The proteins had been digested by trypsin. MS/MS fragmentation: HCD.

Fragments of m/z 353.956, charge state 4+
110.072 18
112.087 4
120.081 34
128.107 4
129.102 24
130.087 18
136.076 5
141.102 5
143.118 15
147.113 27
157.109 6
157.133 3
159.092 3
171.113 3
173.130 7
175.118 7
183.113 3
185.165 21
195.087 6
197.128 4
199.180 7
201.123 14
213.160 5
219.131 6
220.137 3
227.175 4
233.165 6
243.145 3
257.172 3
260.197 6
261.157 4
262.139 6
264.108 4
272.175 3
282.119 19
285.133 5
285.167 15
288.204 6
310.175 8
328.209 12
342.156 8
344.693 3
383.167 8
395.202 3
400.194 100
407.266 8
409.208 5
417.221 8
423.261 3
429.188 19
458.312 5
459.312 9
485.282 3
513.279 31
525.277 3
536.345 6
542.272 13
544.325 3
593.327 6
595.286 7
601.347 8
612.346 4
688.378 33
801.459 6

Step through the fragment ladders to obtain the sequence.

Precursor m/z 353.956, charge 4+, neutral mass 1411.795 Da.

Starting from water plus a proton (19.018), the y series reads from the C-terminus:
y1 147.113: +128.095 = K
y2 260.197: +113.084 = L/I
y3 407.266: +147.069 = F
y4 544.325: +137.059 = H
y5 601.347: +57.022 = G
y6 688.378: +87.031 = S
y7 801.459: +113.081 = L/I
Taking the last y ion from MH+ leaves 611.34 = residues not identified by this step

The b ladder begins at 1.007 (a proton) and is read from the N-terminus:
b2 285.167: +284.160 = a gap consistent with Q + R
b3 400.194: +115.027 = D
b4 513.279: +113.085 = L/I
b5 612.346: +99.067 = V

Reading, N- to C-terminus: [gap 284.160]DLVLSGHFLK (unresolved stretches are given as masses). Each L may be isoleucine.

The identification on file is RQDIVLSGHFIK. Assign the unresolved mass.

284.160 Da is RQ, whose residues add up to 284.160.
Calculated mass 1411.794 Da; observed 1411.795 Da.

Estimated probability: 0.99
Labelled peaks:
110.07: imm(H)
112.09: imm(R-NH3)
120.08: imm(F)
129.10: y1-H2O
130.09: y1-NH3
147.11: y1
185.17: internal-IV-CO
195.09: internal-GH
201.12: y5+++
213.16: internal-IV
257.17: a2
260.20: y2
264.11: internal-SGH-H2O
282.12: internal-SGH
285.13: internal-HF
285.17: b2
342.16: internal-GHF
344.69: y6++
383.17: b3-NH3
395.20: internal-LSGH
400.19: b3
407.27: y3
429.19: internal-SGHF
485.28: a4
513.28: b4
544.33: y4
601.35: y5
612.35: b5
688.38: y6
801.46: y7